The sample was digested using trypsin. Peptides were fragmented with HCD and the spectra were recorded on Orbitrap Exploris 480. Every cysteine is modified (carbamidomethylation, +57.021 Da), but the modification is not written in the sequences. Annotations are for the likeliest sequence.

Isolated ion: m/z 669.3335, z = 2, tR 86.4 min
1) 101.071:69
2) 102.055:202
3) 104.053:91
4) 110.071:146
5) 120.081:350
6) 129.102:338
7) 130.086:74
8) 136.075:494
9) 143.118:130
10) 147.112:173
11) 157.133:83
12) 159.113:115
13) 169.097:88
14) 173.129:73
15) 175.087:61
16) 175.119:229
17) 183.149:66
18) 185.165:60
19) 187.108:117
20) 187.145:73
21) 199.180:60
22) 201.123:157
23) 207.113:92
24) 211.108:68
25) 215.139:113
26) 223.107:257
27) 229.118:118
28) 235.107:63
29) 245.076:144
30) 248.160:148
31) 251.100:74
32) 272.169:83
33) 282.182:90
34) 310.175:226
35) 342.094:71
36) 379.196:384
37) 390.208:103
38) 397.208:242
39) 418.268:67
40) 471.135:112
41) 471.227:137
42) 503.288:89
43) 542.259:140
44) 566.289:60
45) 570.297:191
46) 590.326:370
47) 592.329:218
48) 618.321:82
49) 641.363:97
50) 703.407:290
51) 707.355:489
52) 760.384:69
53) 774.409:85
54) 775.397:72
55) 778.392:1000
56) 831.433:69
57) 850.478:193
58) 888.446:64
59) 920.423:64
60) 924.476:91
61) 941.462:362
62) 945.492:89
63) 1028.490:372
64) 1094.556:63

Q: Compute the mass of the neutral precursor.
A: Computed: 1336.652 Da. Method: (m/z − 1.00728) × 2.

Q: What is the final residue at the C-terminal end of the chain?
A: K, lysine.

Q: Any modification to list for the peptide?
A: Yes, the peptide carries cyclisation to pyroglutamate on the N-terminus.

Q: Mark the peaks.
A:
y1 +K	147.112
y2 +T	248.160
y4 +GI	418.268
y6 +SS	592.329
y7 +D	707.355
y8 +A	778.392
y9 +Y	941.462
y9²⁺	471.227
y10 +S	1028.490
b2 +[Gln->pyro-Glu]-QV	211.108
b3 +V	310.175
b4 +S	397.208
y1-H2O	129.102
y1-NH3	130.086
y8-H2O	760.384
b4-H2O	379.196
b5-H2O	542.259
a3	282.182
internal VS-CO	159.113
internal VS-H2O	169.097
internal VS	187.108
internal IT-CO	187.145
internal YA-CO	207.113
internal IT	215.139
internal SY-CO	223.107
internal YA	235.107
internal SY	251.100
immonium Q	101.071
immonium Y	136.075

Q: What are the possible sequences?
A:
1. [Gln->pyro-Glu]-QVVSYADSSGITK (prob. 99%)
Another precursor seems to contribute: EDDEFLSLSQR [z=2] - y1 175.119, b2 245.076, y3 390.208, y5 590.326, y6 703.407, y7 850.478